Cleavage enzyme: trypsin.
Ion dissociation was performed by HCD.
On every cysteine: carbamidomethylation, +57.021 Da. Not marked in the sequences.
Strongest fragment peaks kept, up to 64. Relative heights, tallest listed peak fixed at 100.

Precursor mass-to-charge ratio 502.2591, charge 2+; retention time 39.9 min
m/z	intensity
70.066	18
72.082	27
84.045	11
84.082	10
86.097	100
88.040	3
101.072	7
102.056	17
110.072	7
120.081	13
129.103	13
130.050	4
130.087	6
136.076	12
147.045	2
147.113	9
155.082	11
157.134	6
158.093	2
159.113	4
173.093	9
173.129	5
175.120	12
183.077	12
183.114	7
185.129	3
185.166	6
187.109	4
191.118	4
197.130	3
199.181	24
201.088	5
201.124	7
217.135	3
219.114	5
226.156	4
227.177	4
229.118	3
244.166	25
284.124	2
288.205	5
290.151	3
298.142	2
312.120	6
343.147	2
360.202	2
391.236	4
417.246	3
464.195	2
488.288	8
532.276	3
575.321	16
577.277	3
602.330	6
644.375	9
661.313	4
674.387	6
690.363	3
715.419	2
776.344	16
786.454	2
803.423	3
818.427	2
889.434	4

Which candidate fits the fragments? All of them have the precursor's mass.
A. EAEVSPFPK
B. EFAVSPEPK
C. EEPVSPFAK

Select A (EAEVSPFPK). Matched b and y ions: 7 for A, 2 for B and 1 for C.

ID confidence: confident
Peaks accounted for: 70.07: Imm-P, 72.08: Imm-V, 84.05: Imm-E-H2O, 84.08: Imm-K-NH3, 102.06: a(1), 120.08: Imm-F, 129.10: y(1)-H2O, 130.09: y(1)-NH3, 147.11: y(1), 173.09: a(2), 183.08: b(2)-H2O, 201.09: b(2), 226.16: y(2)-H2O, 244.17: y(2), 312.12: b(3)-H2O, 391.24: y(3), 488.29: y(4), 575.32: y(5), 674.39: y(6)